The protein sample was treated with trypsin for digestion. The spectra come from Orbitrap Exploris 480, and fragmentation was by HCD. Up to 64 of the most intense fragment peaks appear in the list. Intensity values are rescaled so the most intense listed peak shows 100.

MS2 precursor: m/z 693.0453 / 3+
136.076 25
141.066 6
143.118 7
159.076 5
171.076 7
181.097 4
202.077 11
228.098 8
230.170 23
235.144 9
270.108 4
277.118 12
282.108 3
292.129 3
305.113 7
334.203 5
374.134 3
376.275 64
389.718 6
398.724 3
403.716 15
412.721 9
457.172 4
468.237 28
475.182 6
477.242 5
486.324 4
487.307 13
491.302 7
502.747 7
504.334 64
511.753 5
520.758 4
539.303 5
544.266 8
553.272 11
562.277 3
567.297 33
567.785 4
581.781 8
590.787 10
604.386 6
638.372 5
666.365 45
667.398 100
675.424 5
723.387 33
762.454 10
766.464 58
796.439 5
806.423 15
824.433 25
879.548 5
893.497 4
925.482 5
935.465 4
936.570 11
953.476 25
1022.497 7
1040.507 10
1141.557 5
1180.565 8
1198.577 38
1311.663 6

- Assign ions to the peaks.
  - y1 +K(tmt), 376.275
- y2 +Q, 504.334
- y3 +Y, 667.398
- y3++, 334.203
- y4 +V, 766.464
- y5 +I, 879.548
- y6 +G, 936.570
- b3 +(tmt)-SSY, 567.297
- b4 +V, 666.365
- b5 +G, 723.387
- b6 +T, 824.433
- b7 +E, 953.476
- b8 +S, 1040.507
- b9 +T, 1141.557
- b10 +G, 1198.577
- b11 +I, 1311.663
- y2-H2O, 486.324
- y2-NH3, 487.307
- b6-H2O, 806.423
- b7-H2O, 935.465
- b8-H2O, 1022.497
- b10-H2O, 1180.565
- a3, 539.303
- a4, 638.372
- a6, 796.439
- a7, 925.482
- internal GT-H2O, 141.066
- internal GT, 159.076
- internal YQ, 292.129
- Imm-Y, 136.076
- whole tag, 230.170

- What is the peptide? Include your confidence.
  (tmt)-SSYVGTESTGIVYQK(tmt)
Conf.: almost certain

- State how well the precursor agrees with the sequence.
  By calculation the m/z is 693.0454, which means an error of -0.2 ppm.